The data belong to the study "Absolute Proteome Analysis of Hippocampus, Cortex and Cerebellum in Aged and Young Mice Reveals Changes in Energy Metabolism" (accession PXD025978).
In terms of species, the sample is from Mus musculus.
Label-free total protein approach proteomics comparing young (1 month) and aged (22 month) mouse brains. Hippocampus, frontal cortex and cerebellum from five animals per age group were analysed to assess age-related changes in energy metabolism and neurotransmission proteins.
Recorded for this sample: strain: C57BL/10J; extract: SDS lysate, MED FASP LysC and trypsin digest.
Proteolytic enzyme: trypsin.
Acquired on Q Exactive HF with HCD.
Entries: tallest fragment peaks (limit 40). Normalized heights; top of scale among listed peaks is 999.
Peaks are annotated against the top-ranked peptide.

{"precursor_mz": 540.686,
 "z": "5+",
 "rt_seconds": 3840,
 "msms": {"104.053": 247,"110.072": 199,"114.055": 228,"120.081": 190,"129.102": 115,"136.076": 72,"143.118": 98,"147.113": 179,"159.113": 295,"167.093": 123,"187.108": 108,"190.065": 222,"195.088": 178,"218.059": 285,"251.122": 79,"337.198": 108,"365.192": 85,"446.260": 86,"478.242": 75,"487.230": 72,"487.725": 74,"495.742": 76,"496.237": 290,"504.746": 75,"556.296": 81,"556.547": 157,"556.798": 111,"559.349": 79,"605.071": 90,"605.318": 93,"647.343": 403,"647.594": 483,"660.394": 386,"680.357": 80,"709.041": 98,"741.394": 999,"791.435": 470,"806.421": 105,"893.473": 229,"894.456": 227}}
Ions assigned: 110.072 (imm(H)), 114.055 (b1), 120.081 (imm(F)), 365.192 (b11^3), 478.242 (b5), 709.041 (y20^3), 741.394 (b22^3)
Suggested sequence: (+42.01)-AGLGHPSAFGRATHAVVRAPPESLCR (prob. 60%)
Observed mass: 2698.394 Da